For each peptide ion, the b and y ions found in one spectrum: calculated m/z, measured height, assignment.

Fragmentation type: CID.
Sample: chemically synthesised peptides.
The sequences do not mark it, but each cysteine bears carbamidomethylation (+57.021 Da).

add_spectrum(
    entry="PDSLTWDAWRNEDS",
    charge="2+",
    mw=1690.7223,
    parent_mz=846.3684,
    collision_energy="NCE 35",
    mz=np.array([793.847, 992.407, 877.380, 1178.486, 620.263, 815.357, 1279.534, 806.343, 736.334, 1228.575, 700.330, 740.329, 1072.473, 300.119, 1479.650, 514.251, 671.812, 886.394, 413.203, 1392.618, 614.791, 640.271, 464.162, 1342.617, 1594.677, 1471.660, 439.194, 350.119]),
    intensity=np.array([100, 54, 53, 52, 45, 40, 38, 37, 32, 21, 17, 13, 11, 9, 9, 8, 8, 8, 7, 5, 4, 4, 4, 4, 2, 2, 1, 1]),
    label=["b13++", "y8", "y7", "y9", "y5", "b7", "y10", "y6", "b12++", "b10", "b6", "y12++", "b9", "b3", "y12", "b5", "b11++", "b8", "b4", "y11", "b10++", "y10++", "y4", "b11", "y13", "b12", "y7++", "y3"]
)

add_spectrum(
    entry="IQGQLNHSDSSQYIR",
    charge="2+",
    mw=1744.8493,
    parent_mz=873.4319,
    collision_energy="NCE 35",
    mz=np.array([752.861, 753.389, 955.448, 1092.507, 1206.550, 993.475, 791.416, 1319.634, 1504.714, 1571.745, 666.357, 816.890, 451.266, 1295.597, 427.230, 868.416, 1080.507, 1458.661, 579.325, 540.314, 540.757, 654.357, 660.321, 603.779, 546.757, 299.171, 288.203, 648.302, 1167.539, 878.448, 396.212, 1447.692, 584.273, 478.228, 497.241, 786.376]),
    intensity=np.array([100, 100, 39, 35, 32, 19, 16, 15, 11, 8, 7, 5, 4, 4, 3, 3, 3, 3, 3, 3, 3, 3, 3, 2, 2, 1, 1, 1, 1, 1, 1, 1, 1, 1, 1, 1]),
    label=["y13++", "y6", "y8", "y9", "y10", "b9", "b7", "y11", "y13", "b14", "y5", "y14++", "y3", "b12", "b4", "y7", "b10", "b13", "y4", "b5", "b10++", "b6", "y11++", "y10++", "y9++", "b3", "y2", "b12++", "b11", "b8", "b7++", "y12", "b11++", "y8++", "b9++", "b14++"]
)

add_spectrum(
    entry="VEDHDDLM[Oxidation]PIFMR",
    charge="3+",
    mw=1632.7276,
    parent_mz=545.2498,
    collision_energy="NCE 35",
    mz=np.array([663.365, 486.192, 332.186, 453.228, 971.378, 591.261, 405.704, 824.342, 577.273, 703.316, 462.246, 534.719, 566.312, 711.258, 519.759, 767.837, 645.802, 481.204, 306.159, 730.315, 412.675, 810.400, 596.231, 175.119, 229.118, 344.145, 227.118, 1181.514, 241.106]),
    intensity=np.array([100, 93, 48, 21, 20, 13, 11, 10, 9, 8, 5, 5, 4, 4, 4, 2, 2, 2, 2, 2, 2, 2, 1, 1, 1, 1, 1, 1, 1]),
    label=["y5", "b8++", "y5++", "y3", "b8", "b10++", "y6++", "b7", "y9++", "y11++", "y7++", "b9++", "y4", "b6", "y8++", "y12++", "y10++", "b4", "y2", "b12++", "b7++", "y6", "b5", "y1", "b2", "b3", "y3++", "b10", "b4++"]
)

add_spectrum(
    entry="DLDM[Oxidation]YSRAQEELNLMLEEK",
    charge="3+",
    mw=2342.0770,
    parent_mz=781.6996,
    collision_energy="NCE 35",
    mz=np.array([734.325, 762.407, 876.450, 913.408, 723.861, 677.783, 518.282, 1034.472, 969.950, 847.888, 649.323, 654.244, 845.427, 926.959, 613.261, 989.534, 548.740, 405.198, 897.377, 1000.477, 741.276, 484.711, 495.270, 624.313, 791.346, 968.414, 276.155, 688.342, 491.181, 344.145, 1096.473, 1118.576, 1247.619, 449.192, 438.728, 1354.558, 1114.532, 801.911, 1225.515, 1467.642, 229.118, 1375.677, 325.165, 1446.714, 1694.769]),
    intensity=np.array([100, 98, 96, 93, 81, 73, 72, 69, 67, 62, 59, 53, 49, 48, 47, 45, 45, 39, 38, 36, 29, 28, 25, 25, 24, 23, 23, 21, 21, 19, 19, 18, 17, 14, 11, 9, 8, 7, 7, 5, 5, 4, 3, 2, 2]),
    label=["b12++", "y6", "y7", "b15++", "y12++", "b11++", "y4", "b17++", "b16++", "b14++", "y5", "b5", "y14++", "y15++", "b10++", "y8", "b9++", "y3", "b7", "y16++", "b6", "b8++", "y8++", "y10++", "b13++", "b8", "y2", "y11++", "b4", "b3", "b9", "y9", "y10", "b7++", "y7++", "b11", "y18++", "y13++", "b10", "b12", "b2", "y11", "y5++", "y12", "b14"]
)

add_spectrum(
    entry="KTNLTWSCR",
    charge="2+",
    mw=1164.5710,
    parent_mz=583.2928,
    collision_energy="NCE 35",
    mz=np.array([1037.483, 709.309, 936.436, 608.261, 822.393, 422.182, 457.277, 558.325, 744.404, 230.150, 335.150, 991.467, 831.436, 519.245, 175.119, 344.193, 496.237, 468.721, 416.222, 229.142, 355.158, 304.634]),
    intensity=np.array([100, 93, 64, 50, 27, 26, 8, 7, 6, 4, 4, 3, 3, 2, 2, 2, 1, 1, 1, 1, 1, 1]),
    label=["y8", "y5", "y7", "y4", "y6", "y3", "b4", "b5", "b6", "b2", "y2", "b8", "b7", "y8++", "y1", "b3", "b8++", "y7++", "b7++", "b4++", "y5++", "y4++"]
)

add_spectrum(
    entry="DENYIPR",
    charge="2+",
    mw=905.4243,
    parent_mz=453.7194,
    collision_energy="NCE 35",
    mz=np.array([662.362, 272.172, 385.256, 635.267, 522.183, 245.077, 548.319, 359.120, 331.685, 175.119, 396.206, 732.320, 791.405]),
    intensity=np.array([100, 99, 73, 52, 50, 47, 36, 18, 8, 3, 2, 2, 1]),
    label=["y5", "y2", "y3", "b5", "b4", "b2", "y4", "b3", "y5++", "y1", "y6++", "b6", "y6"]
)

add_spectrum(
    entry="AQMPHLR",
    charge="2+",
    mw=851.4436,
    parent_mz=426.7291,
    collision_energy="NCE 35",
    mz=np.array([522.315, 653.355, 200.103, 331.143, 327.181, 678.339, 391.211, 288.203, 175.119, 565.255, 261.661, 339.673, 781.414]),
    intensity=np.array([100, 69, 56, 21, 15, 6, 5, 4, 4, 3, 2, 1, 1]),
    label=["y4", "y5", "b2", "b3", "y5++", "b6", "y6++", "y2", "y1", "b5", "y4++", "b6++", "y6"]
)